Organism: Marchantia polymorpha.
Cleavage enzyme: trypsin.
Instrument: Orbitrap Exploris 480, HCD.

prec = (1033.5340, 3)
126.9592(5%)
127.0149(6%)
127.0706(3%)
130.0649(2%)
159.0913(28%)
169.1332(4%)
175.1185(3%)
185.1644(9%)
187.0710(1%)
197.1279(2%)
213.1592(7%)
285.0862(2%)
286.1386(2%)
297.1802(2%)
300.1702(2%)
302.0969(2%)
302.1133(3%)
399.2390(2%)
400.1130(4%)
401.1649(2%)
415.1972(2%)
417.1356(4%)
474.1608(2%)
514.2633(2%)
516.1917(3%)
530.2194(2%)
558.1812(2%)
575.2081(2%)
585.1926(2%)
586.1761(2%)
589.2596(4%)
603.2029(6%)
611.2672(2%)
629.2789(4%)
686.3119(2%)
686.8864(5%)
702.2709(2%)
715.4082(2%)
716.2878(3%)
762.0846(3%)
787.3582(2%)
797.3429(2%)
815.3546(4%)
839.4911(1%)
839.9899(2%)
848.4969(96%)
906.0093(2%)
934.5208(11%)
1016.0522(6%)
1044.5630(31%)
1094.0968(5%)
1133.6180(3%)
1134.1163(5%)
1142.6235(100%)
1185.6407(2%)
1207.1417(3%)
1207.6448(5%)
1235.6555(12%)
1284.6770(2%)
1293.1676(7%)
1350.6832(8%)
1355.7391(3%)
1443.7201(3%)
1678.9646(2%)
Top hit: VLWDDGEPVGYGDPLIAVRPSFPGIVSSR
P(correct): 0.99
Formula: C142H216N36O42; Error: -2.3 ppm; Share of listed intensity explained: 87%; Cleavages seen: 15 of 28
Ions assigned: y1 = 175.1185, y7 = 715.4082, y13++ = 686.8864, y16++ = 848.4969, y17++ = 906.0093, y18++ = 934.5208, y19++ = 1016.0522, y20++ = 1044.5630, y21++ = 1094.0968, y22++ = 1142.6235, y23++ = 1207.1417, y24++ = 1235.6555, y25++ = 1293.1676, y26++ = 1350.6832, y27++ = 1443.7201, b2 = 213.1592, b3 = 399.2390, b4 = 514.2633, b6 = 686.3119, b7 = 815.3546, y11-NH3 = 1185.6407, y13-NH3 = 1355.7391, y16-NH3 = 1678.9646, y16-H2O++ = 839.4911, y16-NH3++ = 839.9899, y22-H2O++ = 1133.6180, y22-NH3++ = 1134.1163, b7-H2O = 797.3429, a2 = 185.1644, a7 = 787.3582, internal-PV-CO = 169.1332, internal-GE = 187.0710, internal-PV = 197.1279, internal-LW = 300.1702, internal-DGE = 302.0969, internal-WD = 302.1133, internal-LWD = 415.1972, internal-WDDG = 474.1608, internal-LWDD = 530.2194, internal-PVGYGD = 589.2596, immonium W = 159.0913, y23++ isotope = 1207.6448